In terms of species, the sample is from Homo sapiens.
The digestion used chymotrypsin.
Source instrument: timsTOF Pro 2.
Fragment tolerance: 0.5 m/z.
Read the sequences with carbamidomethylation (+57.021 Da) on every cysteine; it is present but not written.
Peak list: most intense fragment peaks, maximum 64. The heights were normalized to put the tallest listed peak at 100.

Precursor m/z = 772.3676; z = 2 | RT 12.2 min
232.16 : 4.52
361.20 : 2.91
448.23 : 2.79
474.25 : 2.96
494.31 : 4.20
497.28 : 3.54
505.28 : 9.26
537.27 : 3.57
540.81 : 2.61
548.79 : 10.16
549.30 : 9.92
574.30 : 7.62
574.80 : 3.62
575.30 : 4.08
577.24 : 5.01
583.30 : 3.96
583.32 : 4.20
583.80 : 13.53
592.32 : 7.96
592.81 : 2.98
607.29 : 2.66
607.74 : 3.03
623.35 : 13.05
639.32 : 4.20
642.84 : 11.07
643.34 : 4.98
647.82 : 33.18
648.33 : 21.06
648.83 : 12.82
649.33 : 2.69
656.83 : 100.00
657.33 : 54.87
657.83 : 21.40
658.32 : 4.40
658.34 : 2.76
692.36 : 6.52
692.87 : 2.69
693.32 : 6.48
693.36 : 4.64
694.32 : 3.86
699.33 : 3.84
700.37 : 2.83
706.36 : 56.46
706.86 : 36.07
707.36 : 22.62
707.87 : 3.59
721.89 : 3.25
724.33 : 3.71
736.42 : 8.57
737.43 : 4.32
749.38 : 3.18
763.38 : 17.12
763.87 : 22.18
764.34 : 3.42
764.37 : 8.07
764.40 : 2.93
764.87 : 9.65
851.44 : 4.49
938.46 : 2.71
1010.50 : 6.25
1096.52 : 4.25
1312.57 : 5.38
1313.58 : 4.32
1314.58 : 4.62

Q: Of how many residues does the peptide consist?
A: Number of residues: 14.

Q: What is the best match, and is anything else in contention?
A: RISHELDSASSEVN
Confidence: confident, 99%

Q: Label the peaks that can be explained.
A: b12²⁺ (656.83); b13²⁺ (706.36); b12-H2O²⁺ (647.82); parent-H2O²⁺ (763.38); b5 (623.35); b10²⁺ (548.79); b9²⁺ (505.28); b6 (736.42); b12 (1312.57); y2 (232.16); b7 (851.44); b6+i (737.43); b12+i (1313.58); b10 (1096.52); b4 (494.31); y3 (361.20); y4 (448.23); b8 (938.46)

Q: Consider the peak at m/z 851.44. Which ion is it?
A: It is b7 at m/z 851.44: the first 7 residues (RISHELD), charge 1+.

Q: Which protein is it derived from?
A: Osteopontin (SPP1, P10451), residues 301 to 314.

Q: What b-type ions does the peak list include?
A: b4, b5, b6, b7, b8, b9, b10, b12 and b13.